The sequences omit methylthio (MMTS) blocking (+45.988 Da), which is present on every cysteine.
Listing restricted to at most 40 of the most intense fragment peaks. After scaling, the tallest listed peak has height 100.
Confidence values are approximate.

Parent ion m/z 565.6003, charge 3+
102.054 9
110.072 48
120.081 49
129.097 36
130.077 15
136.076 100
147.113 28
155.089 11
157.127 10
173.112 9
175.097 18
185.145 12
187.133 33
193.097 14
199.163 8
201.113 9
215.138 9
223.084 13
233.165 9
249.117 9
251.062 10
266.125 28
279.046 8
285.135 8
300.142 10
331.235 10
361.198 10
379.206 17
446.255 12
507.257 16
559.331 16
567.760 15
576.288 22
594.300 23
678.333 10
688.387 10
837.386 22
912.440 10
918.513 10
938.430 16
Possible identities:
* HQIQSYTCEIDALK	0.99
Precursor mass error: -0.8 ppm; Cleavages seen: 9 of 13; Order not shown by the fragments: H1-Q2, Q4-S5, E9-I10, A12-L13
Annotated peaks:
102.054 9 imm. E
110.072 48 imm. H
120.081 49 ?
129.097 36 ?
130.077 15 ?
136.076 100 imm. Y
147.113 28 y1
155.089 11 ?
157.127 10 ?
173.112 9 ?
175.097 18 ?
185.145 12 ?
187.133 33 ?
193.097 14 ?
199.163 8 ?
201.113 9 ?
215.138 9 ?
223.084 13 ?
233.165 9 ?
249.117 9 ?
251.062 10 ?
266.125 28 b2
279.046 8 internal CE
285.135 8 ?
300.142 10 ?
331.235 10 y3
361.198 10 b3-H2O
379.206 17 b3
446.255 12 y4
507.257 16 ?
559.331 16 ?
567.760 15 ?
576.288 22 b5-H2O
594.300 23 b5
678.333 10 ?
688.387 10 y6
837.386 22 y7
912.440 10 ?
918.513 10 ?
938.430 16 y8

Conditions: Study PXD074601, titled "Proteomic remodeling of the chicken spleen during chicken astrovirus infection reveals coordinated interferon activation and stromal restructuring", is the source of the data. The origin of the sample is Gallus gallus. enzyme=trypsin. These spectra were measured on Q Exactive.